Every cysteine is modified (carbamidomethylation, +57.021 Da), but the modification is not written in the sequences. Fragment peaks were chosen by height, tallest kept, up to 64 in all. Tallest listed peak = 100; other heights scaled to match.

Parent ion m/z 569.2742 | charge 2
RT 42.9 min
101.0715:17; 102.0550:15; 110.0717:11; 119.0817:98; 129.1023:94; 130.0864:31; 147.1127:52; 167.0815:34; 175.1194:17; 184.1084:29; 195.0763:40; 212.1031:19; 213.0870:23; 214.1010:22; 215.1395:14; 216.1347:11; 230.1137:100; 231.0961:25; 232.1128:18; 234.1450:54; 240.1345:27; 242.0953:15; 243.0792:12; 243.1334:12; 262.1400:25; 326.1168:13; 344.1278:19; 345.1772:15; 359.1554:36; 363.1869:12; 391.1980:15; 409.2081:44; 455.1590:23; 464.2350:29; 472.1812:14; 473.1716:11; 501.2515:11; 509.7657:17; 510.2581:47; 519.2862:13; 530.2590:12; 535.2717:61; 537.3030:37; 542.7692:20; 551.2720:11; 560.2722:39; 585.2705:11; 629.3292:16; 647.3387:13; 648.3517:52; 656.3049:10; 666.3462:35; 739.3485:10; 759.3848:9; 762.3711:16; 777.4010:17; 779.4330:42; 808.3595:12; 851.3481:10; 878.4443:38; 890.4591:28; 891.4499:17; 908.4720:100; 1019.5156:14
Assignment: QMTEIATESK [0.99]
Mods: none
Molecular formula: C46H80N12O19S
Monoisotopic mass: 1136.5383 Da
Intensity explained: 37%
Bond coverage: 8 of 9
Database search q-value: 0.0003
Observed mass: 1136.534 Da
Order not shown by the fragments: Q1-M2
Fragment matches:
  101.07 a1
  102.06 imm. E
  129.10 y1-H2O
  130.09 y1-NH3
  147.11 y1
  216.13 y2-H2O
  232.11 a2
  234.15 y2
  242.10 b2-H2O
  243.08 b2-NH3
  344.13 b3-NH3
  345.18 y3-H2O
  363.19 y3
  464.24 y4
  472.18 b4-H2O
  473.17 b4-NH3
  535.27 y5
  560.27 precursor-H2O++
  585.27 b5-H2O
  648.35 y6
  656.30 b6-H2O
  759.38 y7-H2O
  777.40 y7
  878.44 y8

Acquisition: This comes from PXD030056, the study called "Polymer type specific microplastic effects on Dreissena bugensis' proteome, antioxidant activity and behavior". Taxon: Dreissena rostriformis bugensis. Conditions of this sample: material: digestive gland. Proteins were digested with trypsin. Analysis was carried out on Q Exactive HF-X.